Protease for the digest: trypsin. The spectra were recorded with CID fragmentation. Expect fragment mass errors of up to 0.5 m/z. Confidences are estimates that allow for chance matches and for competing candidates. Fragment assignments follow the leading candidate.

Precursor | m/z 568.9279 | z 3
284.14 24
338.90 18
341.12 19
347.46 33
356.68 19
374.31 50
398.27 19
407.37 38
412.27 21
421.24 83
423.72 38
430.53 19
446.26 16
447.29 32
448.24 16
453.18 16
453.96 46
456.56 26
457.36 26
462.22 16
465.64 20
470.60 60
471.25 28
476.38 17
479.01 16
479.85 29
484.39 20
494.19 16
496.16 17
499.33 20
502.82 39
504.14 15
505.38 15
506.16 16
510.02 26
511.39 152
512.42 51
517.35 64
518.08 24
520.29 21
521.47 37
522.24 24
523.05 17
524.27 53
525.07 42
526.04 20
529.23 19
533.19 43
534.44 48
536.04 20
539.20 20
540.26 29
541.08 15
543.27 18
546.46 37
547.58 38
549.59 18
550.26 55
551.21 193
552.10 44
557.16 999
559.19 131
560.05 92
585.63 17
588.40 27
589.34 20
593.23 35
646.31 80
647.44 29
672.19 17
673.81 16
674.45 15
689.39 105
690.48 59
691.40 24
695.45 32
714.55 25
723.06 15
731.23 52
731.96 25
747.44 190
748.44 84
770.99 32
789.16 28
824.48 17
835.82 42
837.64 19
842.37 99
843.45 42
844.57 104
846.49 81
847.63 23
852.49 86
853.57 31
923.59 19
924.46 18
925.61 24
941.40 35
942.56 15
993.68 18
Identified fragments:
517.35: y4
646.31: y5 +E
747.44: y6 +T
846.49: y7 +V
499.33: y4-H2O
842.37: b7-NH3
421.24: b7-H2O 2+
647.44: y5 13C
748.44: y6 13C
843.45: b7-NH3 13C
847.63: y7 13C
Sequences that fit:
* QDDDHTFVTEEQIK, near certain
PTMs: none
Chemical formula: C72H109N19O29
Calculated monoisotopic mass: 1703.7639 Da
Error: -1.2 ppm
Share of listed intensity explained: 16%
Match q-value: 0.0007
Species: Butyrivibrio fibrisolvens
Precursor neutral mass: 1703.762 Da
Order not fixed by the main ion series: Q1-F7, E11-K14